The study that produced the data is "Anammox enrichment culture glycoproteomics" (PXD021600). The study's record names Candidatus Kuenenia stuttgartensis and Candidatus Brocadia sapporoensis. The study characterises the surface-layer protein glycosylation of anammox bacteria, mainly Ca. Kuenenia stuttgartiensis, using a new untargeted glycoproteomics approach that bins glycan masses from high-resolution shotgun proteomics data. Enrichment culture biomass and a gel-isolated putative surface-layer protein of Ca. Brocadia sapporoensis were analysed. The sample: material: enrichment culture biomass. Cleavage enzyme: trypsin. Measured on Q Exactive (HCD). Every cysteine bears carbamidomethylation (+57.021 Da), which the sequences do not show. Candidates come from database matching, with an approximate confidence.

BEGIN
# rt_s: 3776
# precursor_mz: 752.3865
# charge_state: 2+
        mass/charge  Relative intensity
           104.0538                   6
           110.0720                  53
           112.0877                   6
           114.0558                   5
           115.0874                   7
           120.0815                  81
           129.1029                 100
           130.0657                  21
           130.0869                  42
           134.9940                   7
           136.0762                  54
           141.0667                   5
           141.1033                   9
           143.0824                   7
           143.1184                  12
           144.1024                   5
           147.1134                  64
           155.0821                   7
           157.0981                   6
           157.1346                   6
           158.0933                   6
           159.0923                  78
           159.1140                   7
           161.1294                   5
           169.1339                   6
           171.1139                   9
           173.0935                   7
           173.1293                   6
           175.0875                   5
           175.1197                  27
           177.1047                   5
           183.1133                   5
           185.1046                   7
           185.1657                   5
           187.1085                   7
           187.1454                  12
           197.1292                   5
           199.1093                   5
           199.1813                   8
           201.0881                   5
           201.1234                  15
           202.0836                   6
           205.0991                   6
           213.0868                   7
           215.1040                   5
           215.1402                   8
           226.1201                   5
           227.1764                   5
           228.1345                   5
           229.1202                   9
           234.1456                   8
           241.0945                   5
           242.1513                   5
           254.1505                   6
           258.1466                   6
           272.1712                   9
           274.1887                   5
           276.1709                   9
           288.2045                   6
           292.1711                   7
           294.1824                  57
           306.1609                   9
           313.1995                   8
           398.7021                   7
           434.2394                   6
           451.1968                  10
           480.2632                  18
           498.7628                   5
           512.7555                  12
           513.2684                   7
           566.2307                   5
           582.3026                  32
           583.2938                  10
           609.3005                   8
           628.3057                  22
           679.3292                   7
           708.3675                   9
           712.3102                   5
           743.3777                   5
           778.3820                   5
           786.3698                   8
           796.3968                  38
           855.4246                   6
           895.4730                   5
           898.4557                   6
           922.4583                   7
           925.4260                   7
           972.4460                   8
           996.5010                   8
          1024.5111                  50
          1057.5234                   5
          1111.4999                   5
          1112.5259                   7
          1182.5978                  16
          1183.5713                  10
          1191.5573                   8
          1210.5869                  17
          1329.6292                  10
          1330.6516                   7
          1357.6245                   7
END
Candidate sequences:
1. (+27.99)-RKPGDVDVEWFK (0.80)
2. anything else (0.20)
Neutral mass: 1502.758 Da
Explained peaks: 112.09 imm R-NH3, 120.08 imm F, 129.10 y(1)-H2O, 130.09 y(1)-NH3, 147.11 y(1), 155.08 internal PG, 159.09 imm W, 185.10 b(1), 187.11 internal DV-CO, 201.12 internal VE-CO, 215.10 internal DV, 229.12 internal VE, 276.17 y(2)-H2O, 294.18 y(2), 313.20 b(2), 398.70 b(7)++, 480.26 y(3), 512.76 b(9)++, 582.30 b(5), 609.30 y(4), 679.33 b(11)++, 708.37 y(5), 743.38 prec-H2O++, 778.38 b(7)-H2O, 796.40 b(7), 895.47 b(8), 922.46 y(7), 1024.51 b(9), 1182.60 a(10), 1191.56 y(10), 1210.59 b(10)